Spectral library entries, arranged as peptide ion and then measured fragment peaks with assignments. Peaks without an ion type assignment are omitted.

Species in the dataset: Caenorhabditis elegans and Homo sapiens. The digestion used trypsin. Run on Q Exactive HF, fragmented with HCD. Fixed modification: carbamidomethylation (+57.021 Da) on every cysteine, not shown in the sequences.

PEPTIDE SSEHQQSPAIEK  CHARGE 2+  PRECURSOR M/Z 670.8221
101.071	15	Imm-Q
102.056	32	Imm-E
110.072	34	Imm-H
129.103	62	y1-H2O
130.087	46	y1-NH3
147.113	100	y1
258.145	26	y2-H2O
276.156	20	y2
519.271	8	y9^2+
524.238	8	b10-H2O^2+
557.334	11	y5
569.236	7	b5
661.815	13	prec-H2O^2+
772.413	7	y7
883.439	14	y8-NH3
952.428	16	b9
Confidence: fairly confident, 90%

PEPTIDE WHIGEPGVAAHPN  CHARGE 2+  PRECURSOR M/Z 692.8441
102.055	3	Imm-E
110.072	50	Imm-H
133.061	22	y1
143.118	4	internal IG-CO
155.081	5	internal PG
159.092	13	Imm-W
171.114	4	internal IG
209.103	4	internal AH
213.087	7	y2-NH3
223.156	9	internal HI-CO
230.114	65	y2
235.120	6	internal HP
251.153	7	internal HI
254.150	4	internal PGV
296.152	8	a2
324.146	100	b2
349.161	7	y3-H2O
367.172	12	y3
396.225	5	internal PGVAA
437.229	27	b3
509.248	4	y5
533.285	19	internal PGVAAH
599.800	6	y12^2+
623.298	8	b5
684.333	4	prec-NH3^2+
762.392	18	y8
948.457	15	y10
1018.526	5	b10
1061.537	13	y11
1155.573	4	b11
Confidence: confident, 99%

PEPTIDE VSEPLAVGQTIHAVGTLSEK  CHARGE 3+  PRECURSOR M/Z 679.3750
147.113	39	y1
159.113	25	a2
169.097	53	b2-H2O
171.112	12	internal AV
183.150	100	internal PL-CO
185.129	13	internal LA
186.087	12	internal GQ
187.108	37	b2
189.088	11	internal SE-CO
199.072	28	internal SE-H2O
201.123	14	internal LS
202.119	22	internal QT-CO
211.144	63	internal PL
217.083	15	internal SE
230.114	33	internal QT
258.145	19	y2-H2O
282.181	77	internal PLA
287.135	13	internal GQT
298.140	39	b3-H2O
363.189	24	y3
381.252	19	internal PLAV
471.256	26	y9^2+
476.271	13	y4
574.326	20	y17^3+
579.319	11	b6-H2O
634.343	36	y6
670.864	72	y13^2+
720.398	56	y14^2+
733.414	34	y7
755.917	87	y15^2+
804.448	50	y8
812.461	29	y16^2+
860.986	39	y17^2+
941.507	68	y9
1054.593	17	y10
1155.638	26	y11
1340.720	40	y13
1439.786	14	y14
Confidence: confident, 99%